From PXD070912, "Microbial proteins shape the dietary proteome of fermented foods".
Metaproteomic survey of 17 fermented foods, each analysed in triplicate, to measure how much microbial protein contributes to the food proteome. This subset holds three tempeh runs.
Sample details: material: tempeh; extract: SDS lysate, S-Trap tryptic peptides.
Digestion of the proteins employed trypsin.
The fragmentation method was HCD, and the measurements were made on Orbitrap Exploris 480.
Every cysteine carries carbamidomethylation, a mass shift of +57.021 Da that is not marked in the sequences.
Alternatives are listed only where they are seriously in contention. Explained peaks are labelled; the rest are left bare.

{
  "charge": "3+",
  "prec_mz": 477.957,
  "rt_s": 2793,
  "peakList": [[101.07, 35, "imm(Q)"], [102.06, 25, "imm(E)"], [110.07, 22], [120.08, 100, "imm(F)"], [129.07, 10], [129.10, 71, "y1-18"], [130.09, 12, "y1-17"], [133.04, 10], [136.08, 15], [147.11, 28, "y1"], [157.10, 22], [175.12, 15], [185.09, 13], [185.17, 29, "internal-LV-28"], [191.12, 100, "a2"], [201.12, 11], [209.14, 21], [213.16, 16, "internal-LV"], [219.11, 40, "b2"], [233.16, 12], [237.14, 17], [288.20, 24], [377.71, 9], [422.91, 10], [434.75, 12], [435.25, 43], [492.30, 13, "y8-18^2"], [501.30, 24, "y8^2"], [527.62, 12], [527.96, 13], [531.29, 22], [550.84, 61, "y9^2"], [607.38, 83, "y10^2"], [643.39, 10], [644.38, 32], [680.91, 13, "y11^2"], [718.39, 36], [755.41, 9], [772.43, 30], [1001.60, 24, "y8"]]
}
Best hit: AFLVEEQKIVKK
Confidence: very likely, 90%
Lower-ranked matches: none
Calculated monoisotopic mass: 1430.8497 Da
Intensity explained: 61%
Cleavages seen: 5 of 11
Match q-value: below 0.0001
Neutral mass: 1430.849 Da